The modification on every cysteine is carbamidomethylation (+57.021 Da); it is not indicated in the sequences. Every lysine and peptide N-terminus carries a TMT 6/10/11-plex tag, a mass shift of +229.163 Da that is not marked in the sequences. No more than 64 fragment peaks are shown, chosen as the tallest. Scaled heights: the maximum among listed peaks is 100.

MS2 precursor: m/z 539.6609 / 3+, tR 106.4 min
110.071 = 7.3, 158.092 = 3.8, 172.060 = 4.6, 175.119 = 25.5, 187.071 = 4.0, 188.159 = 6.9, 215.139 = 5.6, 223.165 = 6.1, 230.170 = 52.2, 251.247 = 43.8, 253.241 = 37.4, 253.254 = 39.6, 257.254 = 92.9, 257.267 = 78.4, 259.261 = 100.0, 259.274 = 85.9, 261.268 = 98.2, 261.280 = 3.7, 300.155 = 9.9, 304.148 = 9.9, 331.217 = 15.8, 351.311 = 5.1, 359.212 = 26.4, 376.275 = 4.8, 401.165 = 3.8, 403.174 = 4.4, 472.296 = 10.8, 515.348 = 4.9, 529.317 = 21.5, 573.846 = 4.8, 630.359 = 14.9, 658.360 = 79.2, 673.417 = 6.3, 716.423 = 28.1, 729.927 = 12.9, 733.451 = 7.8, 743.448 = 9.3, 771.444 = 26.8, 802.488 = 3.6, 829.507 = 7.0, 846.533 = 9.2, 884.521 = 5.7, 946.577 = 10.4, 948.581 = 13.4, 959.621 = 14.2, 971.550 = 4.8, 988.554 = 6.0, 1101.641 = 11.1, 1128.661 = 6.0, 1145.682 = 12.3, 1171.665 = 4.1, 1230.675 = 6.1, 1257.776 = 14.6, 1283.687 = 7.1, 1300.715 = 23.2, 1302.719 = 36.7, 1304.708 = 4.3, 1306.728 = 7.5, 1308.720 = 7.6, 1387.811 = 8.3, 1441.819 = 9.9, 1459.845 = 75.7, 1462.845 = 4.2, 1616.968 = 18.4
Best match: EIGELLSNKR - secure
Modifications: only the fixed ones
Theoretical neutral mass: 1615.9663 Da
Intensity explained: 30%
Bonds covered: 7 of 9
Taxon: Mytilus galloprovincialis
Residues whose order the peaks leave open: S7-K9
What each peak is:
  158.092 y1-NH3
  175.119 y1
  230.170 whole tag
  300.155 int. IGE
  331.217 a1
  359.212 b1
  472.296 b2
  515.348 y2-NH3
  529.317 b3
  658.360 b4
  716.423 y4-NH3
  733.451 y4
  743.448 a5
  771.444 b5
  829.507 y5-NH3
  846.533 y5
  884.521 b6
  959.621 y6
  1128.661 y8-NH3
  1145.682 y8
  1616.968 parent

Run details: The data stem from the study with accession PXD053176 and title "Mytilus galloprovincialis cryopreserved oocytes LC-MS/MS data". This one is from Mytilus galloprovincialis. Experimental condition: material: oocytes; multiplexed conditions: seawater control, DMSO 1.5 M, ethylene glycol 1.5 M, each cryoprotectant with flash freezing or monitored slow freezing; fraction: 5. Peptides were produced with trypsin as the protease. MS/MS acquired on LTQ Orbitrap Elite.